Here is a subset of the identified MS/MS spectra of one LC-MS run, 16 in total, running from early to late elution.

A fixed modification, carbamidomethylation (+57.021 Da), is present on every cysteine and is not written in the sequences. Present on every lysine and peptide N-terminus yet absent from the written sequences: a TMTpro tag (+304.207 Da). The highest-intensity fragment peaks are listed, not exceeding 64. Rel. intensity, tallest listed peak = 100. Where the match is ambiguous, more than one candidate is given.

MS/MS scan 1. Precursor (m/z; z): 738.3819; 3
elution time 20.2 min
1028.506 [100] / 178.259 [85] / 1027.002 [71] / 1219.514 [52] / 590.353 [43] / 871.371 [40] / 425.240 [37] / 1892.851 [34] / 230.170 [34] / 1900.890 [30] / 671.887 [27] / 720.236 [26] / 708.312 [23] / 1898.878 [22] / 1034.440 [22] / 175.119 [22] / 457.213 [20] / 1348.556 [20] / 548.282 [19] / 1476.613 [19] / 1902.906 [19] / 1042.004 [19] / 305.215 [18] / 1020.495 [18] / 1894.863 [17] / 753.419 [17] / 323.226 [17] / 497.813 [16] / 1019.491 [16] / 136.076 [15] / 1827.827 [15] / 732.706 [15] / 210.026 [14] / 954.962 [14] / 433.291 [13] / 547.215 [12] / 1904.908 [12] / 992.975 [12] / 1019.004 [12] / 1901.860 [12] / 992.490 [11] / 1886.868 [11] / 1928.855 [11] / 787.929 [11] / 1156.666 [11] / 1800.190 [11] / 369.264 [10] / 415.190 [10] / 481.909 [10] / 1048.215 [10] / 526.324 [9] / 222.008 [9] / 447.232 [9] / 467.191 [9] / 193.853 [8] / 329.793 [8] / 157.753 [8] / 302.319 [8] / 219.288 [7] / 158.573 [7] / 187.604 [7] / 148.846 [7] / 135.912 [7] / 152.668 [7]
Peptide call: KQEGQYYCTASNR (very high, 99%)
Chemical formula: C82[13C]14H151N23[15N]4O30S; Monoisotopic mass: 2212.1192 Da; Share of listed intensity explained: 33%; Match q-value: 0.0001
Ions assigned:
mz,ion
175.119,y1
447.232,y4
548.282,y5
708.312,y6
871.371,y7
1034.440,y8
1219.514,y10
1348.556,y11
1476.613,y12
369.264,b1(2+)
433.291,b2(2+)
497.813,b3(2+)
526.324,b4(2+)
590.353,b5(2+)
671.887,b6(2+)
753.419,b7(2+)
732.706,parent-NH3(3+)
136.076,Y immonium
305.215,tag ion

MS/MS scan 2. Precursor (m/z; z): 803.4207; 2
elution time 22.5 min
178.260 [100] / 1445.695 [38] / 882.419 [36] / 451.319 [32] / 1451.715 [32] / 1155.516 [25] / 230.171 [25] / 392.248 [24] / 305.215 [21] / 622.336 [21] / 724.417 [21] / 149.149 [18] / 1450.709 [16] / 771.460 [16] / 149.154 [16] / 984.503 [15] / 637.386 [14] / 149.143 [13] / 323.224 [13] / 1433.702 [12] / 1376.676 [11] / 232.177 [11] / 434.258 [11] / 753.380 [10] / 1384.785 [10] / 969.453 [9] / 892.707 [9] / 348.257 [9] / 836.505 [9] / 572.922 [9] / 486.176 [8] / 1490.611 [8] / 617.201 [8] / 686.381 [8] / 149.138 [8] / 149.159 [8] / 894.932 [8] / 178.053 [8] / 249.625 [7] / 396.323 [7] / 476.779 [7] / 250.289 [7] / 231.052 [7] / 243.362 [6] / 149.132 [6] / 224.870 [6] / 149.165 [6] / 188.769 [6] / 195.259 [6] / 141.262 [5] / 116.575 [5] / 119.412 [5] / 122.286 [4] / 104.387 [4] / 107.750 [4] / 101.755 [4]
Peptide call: STEMESGEK (very high, 99%)
Chemical formula: C54[13C]14H114N12[15N]4O25S; Monoisotopic mass: 1604.8213 Da; Share of listed intensity explained: 30%; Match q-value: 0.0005
Ions assigned:
mz,ion
451.319,y1
637.386,y3
724.417,y4
984.503,y6
392.248,b1
622.336,b3
753.380,b4
882.419,b5
969.453,b6
1155.516,b8
305.215,tag ion

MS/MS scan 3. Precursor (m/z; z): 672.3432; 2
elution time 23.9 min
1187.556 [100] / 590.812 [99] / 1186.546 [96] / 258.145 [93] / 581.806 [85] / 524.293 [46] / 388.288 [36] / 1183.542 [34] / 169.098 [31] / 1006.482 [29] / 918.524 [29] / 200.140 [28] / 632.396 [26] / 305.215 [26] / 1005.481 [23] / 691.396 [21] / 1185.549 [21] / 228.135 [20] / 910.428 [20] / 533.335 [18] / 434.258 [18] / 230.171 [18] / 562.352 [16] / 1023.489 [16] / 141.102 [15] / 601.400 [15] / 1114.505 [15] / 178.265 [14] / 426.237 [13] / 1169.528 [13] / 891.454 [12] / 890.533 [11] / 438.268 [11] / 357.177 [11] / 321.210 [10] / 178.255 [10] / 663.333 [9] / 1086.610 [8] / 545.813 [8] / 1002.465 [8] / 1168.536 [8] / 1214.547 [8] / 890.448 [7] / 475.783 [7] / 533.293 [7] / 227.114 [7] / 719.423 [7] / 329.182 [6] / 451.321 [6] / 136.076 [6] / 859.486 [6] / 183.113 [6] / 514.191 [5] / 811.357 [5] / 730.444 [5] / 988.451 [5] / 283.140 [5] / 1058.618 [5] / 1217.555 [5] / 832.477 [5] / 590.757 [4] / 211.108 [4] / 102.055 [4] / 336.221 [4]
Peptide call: EVVSRGDDY (very high, 99%)
Chemical formula: C51[13C]7H91N13[15N]2O21; Monoisotopic mass: 1342.6689 Da; Share of listed intensity explained: 21%; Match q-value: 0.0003
Ions assigned:
mz,ion
811.357,y7
910.428,y8
434.258,b1
632.396,b3
719.423,b4
438.268,b5(2+)
524.293,b7(2+)
581.806,b8(2+)
663.333,parent-H2O(2+)
102.055,E immonium
136.076,Y immonium
305.215,tag ion

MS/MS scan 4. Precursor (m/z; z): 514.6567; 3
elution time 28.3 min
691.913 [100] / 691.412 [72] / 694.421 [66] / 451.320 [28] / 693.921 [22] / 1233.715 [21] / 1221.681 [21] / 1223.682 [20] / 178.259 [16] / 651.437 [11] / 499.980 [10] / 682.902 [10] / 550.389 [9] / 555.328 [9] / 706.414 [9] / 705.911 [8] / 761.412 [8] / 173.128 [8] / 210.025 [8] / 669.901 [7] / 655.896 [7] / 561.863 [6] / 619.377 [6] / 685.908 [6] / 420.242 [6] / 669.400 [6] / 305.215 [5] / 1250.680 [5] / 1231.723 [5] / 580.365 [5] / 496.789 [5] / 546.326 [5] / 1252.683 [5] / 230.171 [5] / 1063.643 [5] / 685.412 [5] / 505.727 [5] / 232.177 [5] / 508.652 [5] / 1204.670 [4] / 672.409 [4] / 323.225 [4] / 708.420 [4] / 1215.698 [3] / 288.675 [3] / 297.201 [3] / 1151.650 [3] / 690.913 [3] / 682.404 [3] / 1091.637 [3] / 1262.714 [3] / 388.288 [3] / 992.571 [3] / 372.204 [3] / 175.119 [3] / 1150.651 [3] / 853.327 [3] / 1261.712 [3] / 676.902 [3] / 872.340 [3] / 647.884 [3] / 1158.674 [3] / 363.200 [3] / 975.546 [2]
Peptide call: DRTTLTVK (high, 90%)
Chemical formula: C55[13C]14H122N14[15N]4O20; Monoisotopic mass: 1540.9434 Da; Share of listed intensity explained: 16%; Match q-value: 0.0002
Ions assigned:
mz,ion
451.320,y1
550.389,y2
651.437,y3
561.863,y7(2+)
420.242,b1
288.675,b2(2+)
992.571,b6
496.789,b6(2+)
1091.637,b7
546.326,b7(2+)
761.412,b4-NH3
975.546,b6-NH3
1063.643,a7
508.652,parent-H2O(3+)
305.215,tag ion

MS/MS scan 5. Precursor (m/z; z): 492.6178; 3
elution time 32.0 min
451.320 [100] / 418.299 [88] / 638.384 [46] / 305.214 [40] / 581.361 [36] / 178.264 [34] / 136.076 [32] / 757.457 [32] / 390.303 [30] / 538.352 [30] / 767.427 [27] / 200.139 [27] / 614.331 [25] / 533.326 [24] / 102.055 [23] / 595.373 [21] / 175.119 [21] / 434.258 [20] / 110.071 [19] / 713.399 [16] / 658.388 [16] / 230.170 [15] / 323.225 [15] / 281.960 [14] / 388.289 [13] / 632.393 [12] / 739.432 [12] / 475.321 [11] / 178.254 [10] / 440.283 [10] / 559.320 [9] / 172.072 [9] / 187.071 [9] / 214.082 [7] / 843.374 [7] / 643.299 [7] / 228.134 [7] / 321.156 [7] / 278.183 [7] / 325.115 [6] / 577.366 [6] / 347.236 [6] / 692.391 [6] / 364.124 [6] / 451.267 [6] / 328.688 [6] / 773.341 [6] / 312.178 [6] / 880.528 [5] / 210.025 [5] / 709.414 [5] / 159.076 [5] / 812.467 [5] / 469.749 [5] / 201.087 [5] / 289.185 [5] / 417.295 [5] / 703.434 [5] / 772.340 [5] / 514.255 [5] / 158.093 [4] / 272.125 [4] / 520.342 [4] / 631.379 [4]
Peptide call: IYGENGSK (very high, 99%)
Chemical formula: C53[13C]14H108N12[15N]4O20; Monoisotopic mass: 1474.8277 Da; Share of listed intensity explained: 53%; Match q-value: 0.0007
Ions assigned:
mz,ion
451.320,y1
538.352,y2
595.373,y3
709.414,y4
418.299,b1
581.361,b2
638.384,b3
767.427,b4
520.342,y2-H2O
577.366,y3-H2O
289.185,y3-H2O(2+)
692.391,y4-NH3
390.303,a1
739.432,a4
159.076,internal GE-CO
172.072,internal NG
187.071,internal GE
102.055,E immonium
136.076,Y immonium
305.214,tag ion
Further peaks fit a co-eluting peptide: EVVAEEMAHR, 3+, precursor 492.26. Ions: y1 175.119, y2 312.178, y4 514.255, b2 533.326, b3 632.393, y5 643.299, b4 703.434, y6 772.340, y7 843.374

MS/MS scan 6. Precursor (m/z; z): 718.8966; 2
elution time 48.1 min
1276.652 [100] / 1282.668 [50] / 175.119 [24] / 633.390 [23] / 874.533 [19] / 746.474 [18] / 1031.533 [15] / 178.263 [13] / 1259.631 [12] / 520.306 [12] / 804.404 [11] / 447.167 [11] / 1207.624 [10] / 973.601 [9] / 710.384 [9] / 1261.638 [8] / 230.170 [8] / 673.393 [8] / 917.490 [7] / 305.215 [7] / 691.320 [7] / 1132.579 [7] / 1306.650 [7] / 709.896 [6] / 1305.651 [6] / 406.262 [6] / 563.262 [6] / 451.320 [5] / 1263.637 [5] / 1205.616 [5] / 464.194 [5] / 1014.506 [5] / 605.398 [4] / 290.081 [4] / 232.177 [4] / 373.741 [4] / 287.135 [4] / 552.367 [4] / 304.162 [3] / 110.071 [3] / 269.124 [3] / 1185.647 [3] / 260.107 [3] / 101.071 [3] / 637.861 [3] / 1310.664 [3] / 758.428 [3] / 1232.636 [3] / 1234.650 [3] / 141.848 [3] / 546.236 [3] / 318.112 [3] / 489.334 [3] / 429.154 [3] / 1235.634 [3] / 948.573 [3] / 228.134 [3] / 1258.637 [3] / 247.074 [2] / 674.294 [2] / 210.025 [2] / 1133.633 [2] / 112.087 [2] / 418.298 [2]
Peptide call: TNLLQVCER (very high, 99%)
Chemical formula: C54[13C]7H106N16[15N]2O19S; Monoisotopic mass: 1435.7778 Da; Share of listed intensity explained: 41%; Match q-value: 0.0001
Ions assigned:
mz,ion
175.119,y1
304.162,y2
464.194,y3
563.262,y4
691.320,y5
804.404,y6
917.490,y7
1031.533,y8
406.262,b1
520.306,b2
633.390,b3
746.474,b4
874.533,b5
973.601,b6
1133.633,b7
287.135,y2-NH3
447.167,y3-NH3
546.236,y4-NH3
674.294,y5-NH3
1014.506,y8-NH3
605.398,a3
709.896,parent-H2O(2+)
710.384,parent-NH3(2+)
101.071,Q immonium
112.087,R-NH3 immonium
305.215,tag ion

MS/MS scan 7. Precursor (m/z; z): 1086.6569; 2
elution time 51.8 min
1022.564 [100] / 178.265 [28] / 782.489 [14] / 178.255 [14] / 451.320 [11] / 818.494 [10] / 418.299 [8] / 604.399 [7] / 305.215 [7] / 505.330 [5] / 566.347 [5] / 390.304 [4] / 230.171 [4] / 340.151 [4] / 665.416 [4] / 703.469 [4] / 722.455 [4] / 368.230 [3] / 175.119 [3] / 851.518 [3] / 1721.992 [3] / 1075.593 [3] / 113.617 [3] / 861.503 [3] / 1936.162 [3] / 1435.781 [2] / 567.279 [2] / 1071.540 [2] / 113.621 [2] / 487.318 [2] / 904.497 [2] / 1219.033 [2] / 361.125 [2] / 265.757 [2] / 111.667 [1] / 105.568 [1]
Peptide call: LSVVDQEKVDK (very high, 99%)
Chemical formula: C78[13C]21H169N17[15N]6O29; Monoisotopic mass: 2171.2983 Da; Share of listed intensity explained: 26%; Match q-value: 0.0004
Ions assigned:
mz,ion
451.320,y1
566.347,y2
665.416,y3
418.299,b1
505.330,b2
604.399,b3
703.469,b4
818.494,b5
1075.593,b7
1721.992,b10
861.503,b10(2+)
487.318,b2-H2O
390.304,a1
305.215,tag ion

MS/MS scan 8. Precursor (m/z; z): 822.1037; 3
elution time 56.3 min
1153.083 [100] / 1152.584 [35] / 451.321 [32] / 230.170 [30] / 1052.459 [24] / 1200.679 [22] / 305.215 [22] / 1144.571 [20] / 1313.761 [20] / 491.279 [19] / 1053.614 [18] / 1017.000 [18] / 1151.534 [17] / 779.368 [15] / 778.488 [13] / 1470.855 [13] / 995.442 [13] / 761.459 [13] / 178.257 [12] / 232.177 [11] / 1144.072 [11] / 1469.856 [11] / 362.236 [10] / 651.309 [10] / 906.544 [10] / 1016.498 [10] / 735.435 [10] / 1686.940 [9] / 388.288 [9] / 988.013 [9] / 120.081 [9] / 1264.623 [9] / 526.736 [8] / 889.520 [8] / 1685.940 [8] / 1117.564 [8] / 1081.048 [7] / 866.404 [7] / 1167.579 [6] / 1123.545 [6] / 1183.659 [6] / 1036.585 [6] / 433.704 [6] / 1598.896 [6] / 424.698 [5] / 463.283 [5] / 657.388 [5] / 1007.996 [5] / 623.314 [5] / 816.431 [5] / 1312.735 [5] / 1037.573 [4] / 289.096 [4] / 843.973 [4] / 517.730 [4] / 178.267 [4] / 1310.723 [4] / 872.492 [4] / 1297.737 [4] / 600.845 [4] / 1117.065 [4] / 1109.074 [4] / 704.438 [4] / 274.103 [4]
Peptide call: GECQSEGVLFFQGNRK (very high, 99%)
Chemical formula: C95[13C]14H172N26[15N]4O32S; Monoisotopic mass: 2463.2826 Da; Share of listed intensity explained: 53%; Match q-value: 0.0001
Ions assigned:
mz,ion
451.321,y1
778.488,y4
906.544,y5
1053.614,y6
1200.679,y7
600.845,y7(2+)
1313.761,y8
657.388,y8(2+)
1469.856,y10
735.435,y10(2+)
1598.896,y11
1685.940,y12
362.236,b1
491.279,b2
651.309,b3
779.368,b4
866.404,b5
995.442,b6
1052.459,b7
1151.534,b8
1264.623,b9
704.438,y3-NH3
761.459,y4-NH3
889.520,y5-NH3
1036.585,y6-NH3
1183.659,y7-NH3
463.283,a2
623.314,a3
1123.545,a8
816.431,parent-NH3(3+)
274.103,internal SEG
289.096,internal CQ
120.081,F immonium
305.215,tag ion
1470.855,y10+i
1686.940,y12+i

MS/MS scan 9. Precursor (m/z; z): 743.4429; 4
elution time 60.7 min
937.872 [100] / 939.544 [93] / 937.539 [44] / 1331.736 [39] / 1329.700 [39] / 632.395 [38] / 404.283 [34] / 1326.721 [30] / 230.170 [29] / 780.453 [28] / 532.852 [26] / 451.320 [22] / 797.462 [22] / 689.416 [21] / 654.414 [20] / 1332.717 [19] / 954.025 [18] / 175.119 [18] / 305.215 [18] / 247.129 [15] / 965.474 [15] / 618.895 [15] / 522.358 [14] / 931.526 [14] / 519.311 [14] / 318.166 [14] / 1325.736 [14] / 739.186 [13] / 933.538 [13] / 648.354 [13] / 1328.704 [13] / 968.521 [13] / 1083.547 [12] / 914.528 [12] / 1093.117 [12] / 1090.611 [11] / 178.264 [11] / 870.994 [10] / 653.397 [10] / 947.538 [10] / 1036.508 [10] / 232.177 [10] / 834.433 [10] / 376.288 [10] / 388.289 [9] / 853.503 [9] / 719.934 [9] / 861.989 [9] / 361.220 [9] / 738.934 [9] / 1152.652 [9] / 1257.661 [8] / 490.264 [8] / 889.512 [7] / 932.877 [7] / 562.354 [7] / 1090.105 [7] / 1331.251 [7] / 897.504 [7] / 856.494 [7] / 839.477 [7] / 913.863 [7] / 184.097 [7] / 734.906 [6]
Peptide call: VIDKPTDTLNITKEEVSR (very high, 99%)
Chemical formula: C112[13C]21H227N27[15N]6O41; Monoisotopic mass: 2969.7219 Da; Share of listed intensity explained: 27%; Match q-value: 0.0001
Ions assigned:
mz,ion
175.119,y1
361.220,y3
490.264,y4
1152.652,y7
797.462,y11(2+)
954.025,y14(2+)
780.453,y15(3+)
856.494,y17(3+)
404.283,b1
632.395,b3
532.852,b4(2+)
689.416,b7(2+)
853.503,b10(2+)
932.877,b17(3+)
376.288,a1
738.934,parent-H2O(4+)
739.186,parent-NH3(4+)
305.215,tag ion

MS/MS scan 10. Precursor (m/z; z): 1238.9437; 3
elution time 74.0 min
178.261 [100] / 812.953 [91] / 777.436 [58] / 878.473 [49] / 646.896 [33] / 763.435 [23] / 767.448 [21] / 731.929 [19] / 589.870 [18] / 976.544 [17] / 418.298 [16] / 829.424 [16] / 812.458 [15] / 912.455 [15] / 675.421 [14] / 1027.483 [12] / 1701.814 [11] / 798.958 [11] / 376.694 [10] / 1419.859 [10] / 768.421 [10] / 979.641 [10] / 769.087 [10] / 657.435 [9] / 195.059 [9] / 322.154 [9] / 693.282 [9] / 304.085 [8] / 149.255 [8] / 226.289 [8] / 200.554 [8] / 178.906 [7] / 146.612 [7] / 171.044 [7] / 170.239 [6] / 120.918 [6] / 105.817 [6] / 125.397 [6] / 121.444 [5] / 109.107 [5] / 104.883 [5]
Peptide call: LKEAQNTCAMLTTFNEVDM[Oxidation]SNIQEM[Oxidation]R (high, 90%)
Chemical formula: C142[13C]14H258N38[15N]4O53S4; Monoisotopic mass: 3713.8018 Da; Share of listed intensity explained: 43%; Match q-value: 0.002
Ions assigned:
mz,ion
322.154,y2
418.298,b1
979.641,b3
589.870,b5(2+)
646.896,b6(2+)
777.436,b8(2+)
812.953,b9(2+)
878.473,b10(2+)
768.421,b8-H2O(2+)
976.544,b12-H2O(2+)

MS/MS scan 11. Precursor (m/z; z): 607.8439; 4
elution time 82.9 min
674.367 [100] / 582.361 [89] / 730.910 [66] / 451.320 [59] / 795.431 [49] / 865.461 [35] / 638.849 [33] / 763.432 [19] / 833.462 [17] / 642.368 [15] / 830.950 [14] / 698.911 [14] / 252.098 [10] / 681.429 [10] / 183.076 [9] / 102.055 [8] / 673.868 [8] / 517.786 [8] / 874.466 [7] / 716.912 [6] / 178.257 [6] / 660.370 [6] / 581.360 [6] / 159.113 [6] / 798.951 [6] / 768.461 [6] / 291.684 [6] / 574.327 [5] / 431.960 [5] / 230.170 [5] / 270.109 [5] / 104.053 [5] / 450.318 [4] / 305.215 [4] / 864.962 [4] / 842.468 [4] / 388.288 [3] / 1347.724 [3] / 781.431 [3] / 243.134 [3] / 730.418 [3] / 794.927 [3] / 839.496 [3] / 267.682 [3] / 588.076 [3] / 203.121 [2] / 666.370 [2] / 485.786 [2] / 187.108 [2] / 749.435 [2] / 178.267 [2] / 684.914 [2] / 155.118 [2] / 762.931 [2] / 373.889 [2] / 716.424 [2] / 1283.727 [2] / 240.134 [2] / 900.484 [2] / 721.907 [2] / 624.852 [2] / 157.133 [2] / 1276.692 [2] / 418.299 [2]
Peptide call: TIRPM[Oxidation]DIEAIEASVMK (very high, 98%)
Chemical formula: C93[13C]14H184N22[15N]4O32S2; Monoisotopic mass: 2427.3362 Da; Share of listed intensity explained: 73%; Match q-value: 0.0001
Ions assigned:
mz,ion
451.320,y1
582.361,y2
291.684,y2(2+)
681.429,y3
768.461,y4
839.496,y5
517.786,b6(2+)
574.327,b7(2+)
1276.692,b8
638.849,b8(2+)
1347.724,b9
674.367,b9(2+)
730.910,b10(2+)
795.431,b11(2+)
830.950,b12(2+)
874.466,b13(2+)
1283.727,b9-CH4SO
721.907,b10-H2O(2+)
865.461,b13-H2O(2+)
159.113,internal SV-CO
187.108,internal SV
243.134,internal IE
102.055,E immonium
104.053,M immonium
305.215,tag ion

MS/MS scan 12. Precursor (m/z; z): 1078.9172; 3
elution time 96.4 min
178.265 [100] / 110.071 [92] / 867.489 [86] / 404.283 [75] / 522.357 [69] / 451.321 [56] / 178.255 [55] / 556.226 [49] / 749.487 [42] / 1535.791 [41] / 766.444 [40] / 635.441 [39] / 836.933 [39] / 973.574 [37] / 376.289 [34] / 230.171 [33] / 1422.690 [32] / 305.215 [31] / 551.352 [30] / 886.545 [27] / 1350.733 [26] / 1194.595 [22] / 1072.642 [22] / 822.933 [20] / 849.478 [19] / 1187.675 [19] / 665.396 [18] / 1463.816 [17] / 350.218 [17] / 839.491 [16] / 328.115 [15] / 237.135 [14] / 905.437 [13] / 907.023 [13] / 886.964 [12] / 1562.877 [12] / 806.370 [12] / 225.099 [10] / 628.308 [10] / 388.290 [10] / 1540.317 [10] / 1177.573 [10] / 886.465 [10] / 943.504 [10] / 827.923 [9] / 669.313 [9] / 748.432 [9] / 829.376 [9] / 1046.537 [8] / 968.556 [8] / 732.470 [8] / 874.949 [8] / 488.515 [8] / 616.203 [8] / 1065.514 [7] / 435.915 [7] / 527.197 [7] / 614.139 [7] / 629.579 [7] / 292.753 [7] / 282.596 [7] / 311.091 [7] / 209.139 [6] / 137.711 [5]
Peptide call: VFNTTPDDLDLHVIYDVSHNIAK (very high, 99%)
Chemical formula: C134[13C]14H230N32[15N]4O44; Monoisotopic mass: 3233.7218 Da; Share of listed intensity explained: 72%; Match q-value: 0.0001
Ions assigned:
mz,ion
451.321,y1
522.357,y2
635.441,y3
749.487,y4
886.545,y5
973.574,y6
1072.642,y7
1187.675,y8
1350.733,y9
1463.816,y10
1562.877,y11
907.023,y13(2+)
404.283,b1
551.352,b2
665.396,b3
766.444,b4
867.489,b5
1194.595,b8
1535.791,b11
836.933,b12(2+)
886.465,b13(2+)
748.432,b4-H2O
849.478,b5-H2O
1177.573,b8-NH3
827.923,b12-H2O(2+)
376.289,a1
839.491,a5
209.139,internal HV-CO
225.099,internal SH
237.135,internal HV
328.115,internal PDD
350.218,internal LHV
556.226,internal PDDLD
669.313,internal PDDLDL
110.071,H immonium
305.215,tag ion
886.964,b13(2+)+i

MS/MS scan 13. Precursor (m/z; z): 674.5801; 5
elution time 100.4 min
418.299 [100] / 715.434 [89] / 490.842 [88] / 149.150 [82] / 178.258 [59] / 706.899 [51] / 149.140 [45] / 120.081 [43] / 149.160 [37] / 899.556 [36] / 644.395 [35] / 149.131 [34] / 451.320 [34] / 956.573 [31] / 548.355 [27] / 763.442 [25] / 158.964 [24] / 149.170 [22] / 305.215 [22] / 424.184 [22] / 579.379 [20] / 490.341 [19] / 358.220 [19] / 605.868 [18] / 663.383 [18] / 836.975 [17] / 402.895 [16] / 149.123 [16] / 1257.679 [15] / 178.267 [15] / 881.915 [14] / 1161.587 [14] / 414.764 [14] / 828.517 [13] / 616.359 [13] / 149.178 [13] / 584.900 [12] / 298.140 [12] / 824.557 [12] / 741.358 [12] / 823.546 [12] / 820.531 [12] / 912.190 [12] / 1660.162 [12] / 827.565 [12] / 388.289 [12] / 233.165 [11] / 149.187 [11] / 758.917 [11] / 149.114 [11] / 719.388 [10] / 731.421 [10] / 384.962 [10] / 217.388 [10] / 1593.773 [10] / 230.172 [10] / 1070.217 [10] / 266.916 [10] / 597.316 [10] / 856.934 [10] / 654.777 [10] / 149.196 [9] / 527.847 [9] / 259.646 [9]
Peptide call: IPEALAGPPNDFGLFLSDDDPKK (very high, 99%)
Chemical formula: C136[13C]21H245N29[15N]6O45; Monoisotopic mass: 3367.8485 Da; Share of listed intensity explained: 47%; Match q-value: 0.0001
Ions assigned:
mz,ion
451.320,y1
490.842,y3(2+)
548.355,y4(2+)
605.868,y5(2+)
663.383,y6(2+)
706.899,y7(2+)
763.442,y8(2+)
836.975,y9(2+)
418.299,b1
644.395,b3
715.434,b4
828.517,b5
899.556,b6
956.573,b7
298.140,internal PEA
424.184,internal PPND
120.081,F immonium
305.215,tag ion

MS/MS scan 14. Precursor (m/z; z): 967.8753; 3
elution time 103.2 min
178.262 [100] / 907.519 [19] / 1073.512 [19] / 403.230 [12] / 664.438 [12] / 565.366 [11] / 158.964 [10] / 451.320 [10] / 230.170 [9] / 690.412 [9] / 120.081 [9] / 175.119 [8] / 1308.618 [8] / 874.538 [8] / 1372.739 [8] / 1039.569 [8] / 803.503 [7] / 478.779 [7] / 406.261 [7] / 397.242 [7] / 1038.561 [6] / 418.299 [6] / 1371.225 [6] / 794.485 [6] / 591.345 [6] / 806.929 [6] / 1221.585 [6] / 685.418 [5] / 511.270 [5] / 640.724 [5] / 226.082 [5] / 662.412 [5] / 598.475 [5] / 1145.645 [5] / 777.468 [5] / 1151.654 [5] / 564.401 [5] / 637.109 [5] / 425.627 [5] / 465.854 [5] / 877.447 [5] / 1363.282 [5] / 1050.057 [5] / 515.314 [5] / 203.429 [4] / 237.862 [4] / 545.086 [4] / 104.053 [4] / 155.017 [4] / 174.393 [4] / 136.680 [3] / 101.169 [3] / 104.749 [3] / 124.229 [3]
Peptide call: TANVIAAEAVTCLVIDRDSFK (high, 90%)
Chemical formula: C115[13C]14H215N29[15N]4O39S; Monoisotopic mass: 2900.5927 Da; Share of listed intensity explained: 19%; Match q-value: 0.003
Ions assigned:
mz,ion
451.320,y1
685.418,y3
478.779,y5(2+)
1050.057,y16(2+)
406.261,b1
591.345,b3
690.412,b4
803.503,b5
874.538,b6
1145.645,b9
662.412,a4
120.081,F immonium

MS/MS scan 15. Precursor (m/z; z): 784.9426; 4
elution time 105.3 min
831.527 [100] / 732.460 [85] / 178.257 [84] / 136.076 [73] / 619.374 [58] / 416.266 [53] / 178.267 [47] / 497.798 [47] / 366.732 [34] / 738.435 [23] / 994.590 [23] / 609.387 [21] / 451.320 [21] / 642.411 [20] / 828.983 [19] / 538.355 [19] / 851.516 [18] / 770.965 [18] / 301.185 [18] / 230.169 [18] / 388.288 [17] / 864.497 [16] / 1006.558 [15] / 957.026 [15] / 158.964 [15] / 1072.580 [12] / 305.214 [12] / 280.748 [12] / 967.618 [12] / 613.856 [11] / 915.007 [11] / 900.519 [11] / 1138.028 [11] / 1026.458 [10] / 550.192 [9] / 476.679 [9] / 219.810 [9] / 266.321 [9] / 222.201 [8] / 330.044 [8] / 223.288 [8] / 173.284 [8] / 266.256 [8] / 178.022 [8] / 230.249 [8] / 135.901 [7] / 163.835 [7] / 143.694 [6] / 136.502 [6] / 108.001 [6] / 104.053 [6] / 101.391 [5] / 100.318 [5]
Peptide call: GVSAIVYMVDAADQEKIEASK (very high, 99%)
Chemical formula: C120[13C]21H233N27[15N]6O43S; Monoisotopic mass: 3135.7307 Da; Share of listed intensity explained: 47%; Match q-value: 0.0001
Ions assigned:
mz,ion
451.320,y1
538.355,y2
609.387,y3
738.435,y4
851.516,y5
642.411,y6(2+)
770.965,y8(2+)
957.026,y12(2+)
1006.558,y13(2+)
619.374,b4
732.460,b5
831.527,b6
994.590,b7
104.053,M immonium
136.076,Y immonium
305.214,tag ion

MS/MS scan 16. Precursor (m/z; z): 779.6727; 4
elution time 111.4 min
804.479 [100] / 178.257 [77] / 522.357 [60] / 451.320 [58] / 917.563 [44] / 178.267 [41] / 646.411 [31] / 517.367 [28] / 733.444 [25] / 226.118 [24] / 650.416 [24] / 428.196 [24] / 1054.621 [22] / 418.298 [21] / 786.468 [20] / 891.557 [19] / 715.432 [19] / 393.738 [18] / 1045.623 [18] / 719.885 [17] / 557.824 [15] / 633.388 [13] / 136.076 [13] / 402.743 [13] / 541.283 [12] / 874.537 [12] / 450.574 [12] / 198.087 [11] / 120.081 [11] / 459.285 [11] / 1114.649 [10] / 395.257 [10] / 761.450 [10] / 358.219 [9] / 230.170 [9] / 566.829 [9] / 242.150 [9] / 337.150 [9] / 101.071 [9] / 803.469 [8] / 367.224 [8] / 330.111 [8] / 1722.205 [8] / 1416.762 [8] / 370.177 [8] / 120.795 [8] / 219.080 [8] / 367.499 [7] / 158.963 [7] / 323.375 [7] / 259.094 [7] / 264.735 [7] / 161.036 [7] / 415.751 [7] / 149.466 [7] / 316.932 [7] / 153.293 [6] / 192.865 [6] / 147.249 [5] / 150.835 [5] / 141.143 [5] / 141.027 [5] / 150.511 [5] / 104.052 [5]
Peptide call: LVESAIQSMEEPQMALYLQQAK (very high, 99%)
Chemical formula: C125[13C]14H229N29[15N]4O42S2; Monoisotopic mass: 3114.6590 Da; Share of listed intensity explained: 60%; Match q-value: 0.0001
Ions assigned:
mz,ion
451.320,y1
522.357,y2
650.416,y3
891.557,y5
1054.621,y6
418.298,b1
517.367,b2
646.411,b3
733.444,b4
804.479,b5
917.563,b6
1045.623,b7
633.388,y3-NH3
761.450,y4-NH3
874.537,y5-NH3
715.432,b4-H2O
786.468,b5-H2O
1114.649,b8-H2O
219.080,internal SM
226.118,internal PQ
242.150,internal IQ
259.094,internal EE
428.196,internal PQMA
541.283,internal PQMAL
101.071,Q immonium
104.052,M immonium
136.076,Y immonium

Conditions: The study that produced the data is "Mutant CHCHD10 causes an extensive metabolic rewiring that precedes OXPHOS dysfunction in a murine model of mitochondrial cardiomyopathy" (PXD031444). In terms of species, the sample is from Mus musculus. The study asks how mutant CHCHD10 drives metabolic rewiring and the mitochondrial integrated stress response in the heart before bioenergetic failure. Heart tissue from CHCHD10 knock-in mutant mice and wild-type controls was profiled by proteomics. Recorded for this sample: material: heart. Digestion enzyme: trypsin. Acquisition details: instrument Orbitrap Fusion Lumos, fragmentation HCD.